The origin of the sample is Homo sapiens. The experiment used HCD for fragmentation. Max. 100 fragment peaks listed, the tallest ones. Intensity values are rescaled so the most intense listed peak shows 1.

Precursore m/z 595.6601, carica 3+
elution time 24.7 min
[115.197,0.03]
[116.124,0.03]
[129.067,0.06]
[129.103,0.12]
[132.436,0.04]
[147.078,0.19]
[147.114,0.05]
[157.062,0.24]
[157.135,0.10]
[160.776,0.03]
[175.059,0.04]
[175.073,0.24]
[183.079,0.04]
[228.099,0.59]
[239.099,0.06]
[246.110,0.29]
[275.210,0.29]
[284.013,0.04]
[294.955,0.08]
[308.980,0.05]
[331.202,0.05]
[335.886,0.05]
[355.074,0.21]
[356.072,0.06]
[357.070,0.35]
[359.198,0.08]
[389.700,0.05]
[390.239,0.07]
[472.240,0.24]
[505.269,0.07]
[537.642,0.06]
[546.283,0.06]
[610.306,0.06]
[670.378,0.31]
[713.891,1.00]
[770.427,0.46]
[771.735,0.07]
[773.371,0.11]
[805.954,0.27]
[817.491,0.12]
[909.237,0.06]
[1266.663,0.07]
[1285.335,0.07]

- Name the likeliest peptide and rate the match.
  SSALSGQSHLAIKDDKK - firm, 99%

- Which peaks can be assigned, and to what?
  y1-H2O: 129.103
a2: 147.078
y1: 147.114
b2-H2O: 157.062
b2: 175.073
b3-H2O: 228.099
b3: 246.110
y2: 275.210
a4: 331.202
b4: 359.198
y3: 390.239
y4: 505.269
y15+++: 537.642
y12++: 670.378
y13++: 713.891
y14++: 770.427
y15++: 805.954
y7: 817.491